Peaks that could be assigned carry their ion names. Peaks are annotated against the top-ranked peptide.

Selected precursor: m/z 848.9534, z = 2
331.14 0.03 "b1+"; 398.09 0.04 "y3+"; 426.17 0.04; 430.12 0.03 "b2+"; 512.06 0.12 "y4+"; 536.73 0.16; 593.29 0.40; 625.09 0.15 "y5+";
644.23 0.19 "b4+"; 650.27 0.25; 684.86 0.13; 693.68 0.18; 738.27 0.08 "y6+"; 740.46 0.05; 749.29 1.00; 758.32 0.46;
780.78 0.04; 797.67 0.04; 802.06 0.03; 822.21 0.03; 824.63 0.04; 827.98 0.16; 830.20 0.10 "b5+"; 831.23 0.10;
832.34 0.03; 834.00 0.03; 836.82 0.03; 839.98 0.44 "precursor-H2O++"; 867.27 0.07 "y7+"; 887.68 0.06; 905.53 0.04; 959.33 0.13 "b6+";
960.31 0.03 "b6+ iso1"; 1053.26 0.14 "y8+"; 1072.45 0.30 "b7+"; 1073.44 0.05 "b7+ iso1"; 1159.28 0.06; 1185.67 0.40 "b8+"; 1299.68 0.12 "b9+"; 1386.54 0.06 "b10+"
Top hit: [TMT6plex]-TVTIWEIINSEY
Match confidence: 99%
Could also be: none found
Modified residues: a TMT 6/10/11-plex tag on the N-terminus
Molecular formula: C76[13C]4H122N15[15N]O24
Mass error: +0.0 ppm
Bonds covered: 9 of 11
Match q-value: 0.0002
Protein match: Plectin (Plec, Q9QXS1)
Termini: one end was not made by the enzyme
Order not shown by the fragments: T3-I4, E11-Y12

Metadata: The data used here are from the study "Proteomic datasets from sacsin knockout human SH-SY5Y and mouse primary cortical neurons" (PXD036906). The sample was prepared from Mus musculus. enzyme=trypsin. Fragmentation type: CID. Expect fragment mass errors of up to 0.5 m/z.